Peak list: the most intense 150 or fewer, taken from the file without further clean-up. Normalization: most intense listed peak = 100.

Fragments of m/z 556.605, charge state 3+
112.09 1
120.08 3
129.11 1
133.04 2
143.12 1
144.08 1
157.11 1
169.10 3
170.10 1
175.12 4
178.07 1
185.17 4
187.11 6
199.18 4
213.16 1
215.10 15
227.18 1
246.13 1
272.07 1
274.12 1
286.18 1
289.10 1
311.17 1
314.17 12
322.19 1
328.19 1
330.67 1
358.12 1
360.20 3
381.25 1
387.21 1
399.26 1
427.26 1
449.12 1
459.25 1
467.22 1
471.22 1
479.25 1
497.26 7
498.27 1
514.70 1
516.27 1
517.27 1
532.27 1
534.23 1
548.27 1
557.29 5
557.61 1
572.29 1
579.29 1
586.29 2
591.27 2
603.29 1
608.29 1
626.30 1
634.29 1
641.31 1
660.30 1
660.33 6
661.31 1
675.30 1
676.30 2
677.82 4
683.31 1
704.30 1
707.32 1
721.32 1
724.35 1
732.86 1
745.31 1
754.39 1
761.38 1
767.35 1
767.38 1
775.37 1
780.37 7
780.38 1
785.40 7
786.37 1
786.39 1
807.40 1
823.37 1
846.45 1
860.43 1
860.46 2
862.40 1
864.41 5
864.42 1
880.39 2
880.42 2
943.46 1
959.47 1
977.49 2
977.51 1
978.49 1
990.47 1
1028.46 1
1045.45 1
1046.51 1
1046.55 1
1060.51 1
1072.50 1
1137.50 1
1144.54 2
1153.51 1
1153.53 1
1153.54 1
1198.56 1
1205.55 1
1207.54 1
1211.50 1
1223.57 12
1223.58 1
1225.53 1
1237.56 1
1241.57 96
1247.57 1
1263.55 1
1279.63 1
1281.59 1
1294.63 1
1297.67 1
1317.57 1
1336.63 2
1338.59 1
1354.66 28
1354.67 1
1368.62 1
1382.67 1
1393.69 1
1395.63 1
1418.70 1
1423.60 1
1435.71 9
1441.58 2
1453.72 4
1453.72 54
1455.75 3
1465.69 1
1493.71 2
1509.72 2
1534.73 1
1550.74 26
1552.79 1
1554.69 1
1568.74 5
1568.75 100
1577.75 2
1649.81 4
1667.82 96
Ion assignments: no assignments
Candidates: unidentified
Neutral mass: 1666.793 Da

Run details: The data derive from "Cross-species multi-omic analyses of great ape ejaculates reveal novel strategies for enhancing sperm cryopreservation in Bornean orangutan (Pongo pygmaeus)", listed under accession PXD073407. Species in the dataset: Pan troglodytes and Pongo pygmaeus. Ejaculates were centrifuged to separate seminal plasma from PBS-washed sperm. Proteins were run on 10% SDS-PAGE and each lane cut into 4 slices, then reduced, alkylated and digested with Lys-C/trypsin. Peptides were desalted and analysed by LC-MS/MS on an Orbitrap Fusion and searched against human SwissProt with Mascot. Recorded for this sample: material: seminal plasma. Digestion enzyme: trypsin. The mass spectrometer used for acquisition was Orbitrap Fusion.